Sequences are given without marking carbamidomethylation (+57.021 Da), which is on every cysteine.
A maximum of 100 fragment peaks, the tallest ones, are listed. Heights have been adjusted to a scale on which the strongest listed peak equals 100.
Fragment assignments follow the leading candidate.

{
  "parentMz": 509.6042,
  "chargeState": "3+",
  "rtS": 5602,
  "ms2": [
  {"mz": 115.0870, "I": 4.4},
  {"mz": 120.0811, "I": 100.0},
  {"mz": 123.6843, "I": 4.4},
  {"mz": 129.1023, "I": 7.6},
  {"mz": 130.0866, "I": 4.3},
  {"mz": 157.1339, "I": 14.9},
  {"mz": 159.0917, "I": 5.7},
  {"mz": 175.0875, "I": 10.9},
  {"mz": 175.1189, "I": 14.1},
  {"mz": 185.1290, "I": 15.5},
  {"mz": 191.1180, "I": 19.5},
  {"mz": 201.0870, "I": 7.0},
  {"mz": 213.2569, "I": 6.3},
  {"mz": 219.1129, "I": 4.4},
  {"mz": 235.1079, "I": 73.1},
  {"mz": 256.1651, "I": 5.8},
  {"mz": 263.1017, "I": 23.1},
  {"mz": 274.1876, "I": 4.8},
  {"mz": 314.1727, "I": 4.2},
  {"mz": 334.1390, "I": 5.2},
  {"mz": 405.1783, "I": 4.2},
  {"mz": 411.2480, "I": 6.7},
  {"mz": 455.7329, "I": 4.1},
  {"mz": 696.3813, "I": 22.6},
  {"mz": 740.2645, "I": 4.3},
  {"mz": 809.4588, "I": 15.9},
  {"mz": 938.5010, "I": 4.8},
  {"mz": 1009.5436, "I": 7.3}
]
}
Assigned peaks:
175.1189  y1
274.1876  y2
411.2480  y3
696.3813  y6
809.4588  y7
938.5010  y8
1009.5436  y9
263.1017  b2
334.1390  b3
405.1783  b4
235.1079  a2
157.1339  AL-CO internal
185.1290  AL internal
191.1180  FA-CO internal
201.0870  AE internal
219.1129  FA internal
256.1651  AAL internal
314.1727  LAE internal
120.0811  immonium F
Best candidate: DFAALAELGLDHVR [secure, 99%]
Chemical formula: C68H107N19O21
Theoretical neutral mass: 1525.7889 Da
Matched intensity: 87%
Bond coverage: 10 of 13
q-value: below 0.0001
Measured neutral mass: 1525.791 Da
Order not fixed by the main ion series: D1-F2, G9-D11

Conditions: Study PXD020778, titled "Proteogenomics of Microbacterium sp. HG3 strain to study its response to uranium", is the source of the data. Sample from Microbacterium sp. Sample details: strain: HG3. Digestion was done with trypsin. The peptides were measured on Q Exactive HF.